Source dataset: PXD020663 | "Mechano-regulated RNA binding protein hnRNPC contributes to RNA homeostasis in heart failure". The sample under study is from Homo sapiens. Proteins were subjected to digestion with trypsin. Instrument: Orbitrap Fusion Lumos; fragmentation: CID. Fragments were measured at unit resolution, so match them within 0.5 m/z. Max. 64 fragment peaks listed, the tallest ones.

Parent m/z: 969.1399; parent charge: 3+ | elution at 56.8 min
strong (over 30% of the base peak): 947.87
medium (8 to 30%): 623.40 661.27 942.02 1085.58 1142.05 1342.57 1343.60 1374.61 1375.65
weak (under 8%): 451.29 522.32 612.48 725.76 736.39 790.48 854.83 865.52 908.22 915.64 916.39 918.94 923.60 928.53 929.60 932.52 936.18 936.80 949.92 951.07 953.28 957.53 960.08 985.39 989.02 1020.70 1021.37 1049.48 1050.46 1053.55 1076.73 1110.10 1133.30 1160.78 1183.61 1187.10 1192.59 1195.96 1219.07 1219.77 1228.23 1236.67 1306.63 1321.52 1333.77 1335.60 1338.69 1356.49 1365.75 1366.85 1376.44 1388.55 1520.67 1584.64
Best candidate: [+304.2071]-EMNERLEDEEEM[+15.9949]NAELTAK[+304.2071] (almost certain, 99%)
Formula: C107[13C]14H199N27[15N]4O46S2
Precursor error: +0.0 ppm
Bonds covered: 11 of 18
Residues whose order the peaks leave open: M2-D8
Peak assignments: 451.29 [y1], 522.32 [y2], 623.40 [y3], 736.39 [y4], 865.52 [y5], 1050.46 [y7], 1584.64 [y11], 1236.67 [y18^2+], 1321.52 [b8], 725.76 [b9^2+], 854.83 [b11^2+], 928.53 [b12^2+], 985.39 [b13^2+], 1085.58 [b15^2+], 1142.05 [b16^2+], 1192.59 [b17^2+], 1219.07 [b18-H2O^2+], 661.27 [b3-H2O or b8^2+]